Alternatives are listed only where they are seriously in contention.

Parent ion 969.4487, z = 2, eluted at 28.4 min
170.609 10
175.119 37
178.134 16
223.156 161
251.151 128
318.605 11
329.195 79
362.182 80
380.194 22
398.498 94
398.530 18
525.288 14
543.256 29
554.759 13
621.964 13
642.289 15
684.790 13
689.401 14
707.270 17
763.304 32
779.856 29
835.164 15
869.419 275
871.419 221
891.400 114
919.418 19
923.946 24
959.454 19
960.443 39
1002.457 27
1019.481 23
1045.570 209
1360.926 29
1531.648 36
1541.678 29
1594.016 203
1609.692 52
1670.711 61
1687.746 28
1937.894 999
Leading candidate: HIEYSTTSPYGC[Carbamidomethyl]GRPGR [90%]
Calculated monoisotopic mass: 1936.8850 Da; Bonds covered: 6 of 16; Neutral mass: 1936.883 Da; Residues the ladder does not order: H1-I2, S5-S8, P9-R14, P15-G16
Annotated peaks:
| m/z | ion |
|---|---|
| 175.119 | y1 |
| 329.195 | y3 |
| 1019.481 | y9 |
| 779.856 | y14++ |
| 1687.746 | y15 |
| 251.151 | b2 |
| 380.194 | b3 |
| 543.256 | b4 |
| 919.418 | b8 |
| 1609.692 | b14 |
| 525.288 | y5-NH3 |
| 1002.457 | y9-NH3 |
| 1541.678 | y14-NH3 |
| 1670.711 | y15-NH3 |
| 362.182 | b3-H2O |
| 223.156 | a2 |
| 960.443 | p-H2O++ |
| 1937.894 | p |

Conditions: Species: Schistosoma mansoni. The study maps the proteins of the esophagus and gut of adult Schistosoma mansoni to find vaccine candidates targeted by protective immunity. Dissected esophageal fragments and male heads were compared by shotgun proteomics with the posterior third of the male body, used as a reference proteome for relative quantification. The sample: material: esophageal fragment; time: adult, 45 days after mouse infection. Proteins were subjected to digestion with trypsin.